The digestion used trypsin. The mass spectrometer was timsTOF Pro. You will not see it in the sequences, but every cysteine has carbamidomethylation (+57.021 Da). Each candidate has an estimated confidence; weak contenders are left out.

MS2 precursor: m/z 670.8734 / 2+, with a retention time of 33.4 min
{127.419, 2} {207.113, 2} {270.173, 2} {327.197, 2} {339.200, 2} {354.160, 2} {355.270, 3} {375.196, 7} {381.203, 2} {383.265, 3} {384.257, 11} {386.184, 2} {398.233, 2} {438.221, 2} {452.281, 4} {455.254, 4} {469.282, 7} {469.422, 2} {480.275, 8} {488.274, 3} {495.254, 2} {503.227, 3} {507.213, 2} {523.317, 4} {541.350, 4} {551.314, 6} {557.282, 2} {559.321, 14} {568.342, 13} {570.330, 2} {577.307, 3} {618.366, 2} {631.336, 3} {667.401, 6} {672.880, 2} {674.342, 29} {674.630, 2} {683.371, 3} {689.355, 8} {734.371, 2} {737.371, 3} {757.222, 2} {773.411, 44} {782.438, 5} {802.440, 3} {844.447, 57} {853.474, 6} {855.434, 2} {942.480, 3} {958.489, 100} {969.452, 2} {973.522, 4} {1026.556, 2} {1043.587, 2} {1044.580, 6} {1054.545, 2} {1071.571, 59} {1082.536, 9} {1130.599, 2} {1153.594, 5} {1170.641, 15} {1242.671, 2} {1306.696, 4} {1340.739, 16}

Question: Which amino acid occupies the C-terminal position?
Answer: Arginine [R].

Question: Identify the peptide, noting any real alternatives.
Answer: VAVLNAVDALAER
Est. probability: 0.99

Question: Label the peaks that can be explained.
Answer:
ion	m/z
y9+	958.489
y10+	1071.571
y8+	844.447
y7+	773.411
y6+	674.342
parent+	1340.739
y11+	1170.641
y5+	559.321
b6+	568.342
b5-NH3+	480.275
y3+	375.196
b9+	853.474
b6-NH3+	551.314
b8+	782.438
a4+	355.270
b4+	383.265
y11-NH3++	577.307
y10-NH3+	1054.545

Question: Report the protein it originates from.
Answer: Peroxisomal d3,d2-enoyl-CoA isomerase (PDIGIT_LOCUS8758, A0A9W4XL72), residues 239 to 251.

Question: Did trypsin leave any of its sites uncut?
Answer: Zero missed sites.